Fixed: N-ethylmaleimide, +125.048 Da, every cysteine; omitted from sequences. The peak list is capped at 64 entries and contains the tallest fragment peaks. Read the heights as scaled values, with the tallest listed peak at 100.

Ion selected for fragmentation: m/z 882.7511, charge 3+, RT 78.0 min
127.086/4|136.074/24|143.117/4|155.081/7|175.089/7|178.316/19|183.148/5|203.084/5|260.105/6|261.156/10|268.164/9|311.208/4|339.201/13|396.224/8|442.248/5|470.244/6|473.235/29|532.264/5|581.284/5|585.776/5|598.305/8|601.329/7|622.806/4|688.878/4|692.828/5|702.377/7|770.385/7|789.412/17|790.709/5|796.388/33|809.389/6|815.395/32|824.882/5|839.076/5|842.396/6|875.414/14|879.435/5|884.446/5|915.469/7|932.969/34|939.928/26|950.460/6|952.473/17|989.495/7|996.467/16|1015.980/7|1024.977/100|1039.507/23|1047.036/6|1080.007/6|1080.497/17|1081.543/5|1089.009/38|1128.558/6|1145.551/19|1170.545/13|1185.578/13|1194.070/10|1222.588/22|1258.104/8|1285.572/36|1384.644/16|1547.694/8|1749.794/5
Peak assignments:
ion	m/z
y19^2	1024.98
y20^2	1089.01
y12	1285.57
y22^3	796.39
y23^3	815.40
y5	473.24
y17^2	939.93
Y immonium	136.07
y10	1039.51
y23^2	1222.59
y21^2	1145.55
y8	789.41
y20-NH3^2	1080.50
y9	952.47
y18^2	996.47
y13	1384.64
int. PLQ	339.20
y11	1170.55
y3	261.16
y22^2	1194.07
int. GPL	268.16
b6	598.31
y14	1547.69
int. GPLQ	396.22
y24^2	1258.10
a2	175.09
y7	702.38
y6	601.33
y19-H2O^2	1015.98
int. GP	155.08
b3	260.11
b5	470.24
y20-H2O^2	1080.01
y15^2	824.88
y24^3	839.08
b9-H2O	879.44
y16	1749.79
b2	203.08
y13^2	692.83
y11^2	585.78
b11-H2O	1081.54
a5	442.25
int. GP-CO	127.09
Shortlist:
- MAGPLQGLETTYVDMSYSTKPDGGK 99%
Modifications: none
Elemental formula: C114H180N28O40S2
Theoretical neutral mass: 2645.2353 Da
Mass error: -1.4 ppm
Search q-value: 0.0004
Measured neutral mass: 2645.231 Da

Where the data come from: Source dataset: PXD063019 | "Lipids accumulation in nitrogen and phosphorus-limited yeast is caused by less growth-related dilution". Species in the dataset: Yarrowia lipolytica and Rhodotorula toruloides. Recorded for this sample: strain: IFO0880; material: cells; method: label-free data-dependent acquisition, Orbitrap Fusion Lumos. enzyme=trypsin. Fragment ions were generated by HCD.